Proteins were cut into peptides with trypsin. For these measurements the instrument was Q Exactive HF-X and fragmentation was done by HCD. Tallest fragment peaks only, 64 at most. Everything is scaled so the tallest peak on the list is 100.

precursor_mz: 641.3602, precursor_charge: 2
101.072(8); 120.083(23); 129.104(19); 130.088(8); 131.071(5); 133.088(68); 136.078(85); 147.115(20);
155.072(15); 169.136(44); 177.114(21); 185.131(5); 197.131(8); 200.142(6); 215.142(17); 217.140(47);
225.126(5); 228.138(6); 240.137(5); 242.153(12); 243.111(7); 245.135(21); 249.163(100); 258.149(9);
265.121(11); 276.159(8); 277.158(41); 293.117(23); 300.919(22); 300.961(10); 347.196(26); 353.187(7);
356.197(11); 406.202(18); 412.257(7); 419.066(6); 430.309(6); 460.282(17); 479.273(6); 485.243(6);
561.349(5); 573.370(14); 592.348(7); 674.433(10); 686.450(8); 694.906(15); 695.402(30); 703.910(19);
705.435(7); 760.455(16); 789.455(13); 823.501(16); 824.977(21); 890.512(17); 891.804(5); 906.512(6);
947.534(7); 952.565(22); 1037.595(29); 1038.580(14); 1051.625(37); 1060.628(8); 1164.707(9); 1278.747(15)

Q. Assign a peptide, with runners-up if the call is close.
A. LMFTDIMGIIK
Estimated probability: 99%

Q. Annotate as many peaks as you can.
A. 120.083 (imm(F)) | 129.104 (y1-H2O) | 130.088 (y1-NH3) | 147.115 (y1) | 217.140 (a2) | 245.135 (b2) | 430.309 (y4) | 561.349 (y5) | 674.433 (y6) | 789.455 (y7) | 890.512 (y8) | 1037.595 (y9)

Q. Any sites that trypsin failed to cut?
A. No missed cleavages.

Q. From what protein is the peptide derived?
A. Glutamine synthetase (glnA, A0AAW8RGU0, Carnobacterium divergens), residues 23 to 33 (other genes whose proteins hold it: 1).

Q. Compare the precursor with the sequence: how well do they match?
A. Theory gives m/z 641.3509; the error is then +14.5 ppm.

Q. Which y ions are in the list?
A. y1, y4, y5, y6, y7, y8 and y9.